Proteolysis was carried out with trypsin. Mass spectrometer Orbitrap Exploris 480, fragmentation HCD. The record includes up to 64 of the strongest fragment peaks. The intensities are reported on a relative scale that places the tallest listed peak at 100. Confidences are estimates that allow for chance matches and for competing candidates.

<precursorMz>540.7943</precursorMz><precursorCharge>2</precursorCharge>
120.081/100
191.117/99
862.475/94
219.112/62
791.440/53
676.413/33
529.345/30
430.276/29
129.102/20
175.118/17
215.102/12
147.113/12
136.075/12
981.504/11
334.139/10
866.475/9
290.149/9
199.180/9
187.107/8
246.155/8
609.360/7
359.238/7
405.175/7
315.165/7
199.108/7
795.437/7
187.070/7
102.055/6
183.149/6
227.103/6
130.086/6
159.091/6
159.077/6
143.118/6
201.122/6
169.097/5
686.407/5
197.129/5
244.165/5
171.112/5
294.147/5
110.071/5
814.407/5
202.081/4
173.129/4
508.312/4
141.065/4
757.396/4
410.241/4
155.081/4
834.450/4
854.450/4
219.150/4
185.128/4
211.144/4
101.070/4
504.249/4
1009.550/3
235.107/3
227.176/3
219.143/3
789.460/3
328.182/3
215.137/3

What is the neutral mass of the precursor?
Neutral mass: 1079.574 Da; formula: (m/z − 1.00728) × 2.

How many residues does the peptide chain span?
10 residues long.

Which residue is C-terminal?
Arginine, R.

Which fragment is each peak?
F immonium = 120.081, int. VA-CO = 143.118, int. AD-CO = 159.077, int. VA = 171.112, y1 = 175.118, int. AI = 185.128, int. AD = 187.070, a2 = 191.117, b2 = 219.112, y2 = 246.155, b3 = 290.149, int. FAD = 334.139, y3 = 359.238, b4 = 405.175, y4 = 430.276, y5 = 529.345, y6 = 676.413, y7 = 791.440, y8 = 862.475, y9 = 1009.550

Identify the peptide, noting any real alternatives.
AFADFVAIAR
P(correct): 0.99

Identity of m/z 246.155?
m/z 246.155: y2, the last 2 residues (AR), charge 1+.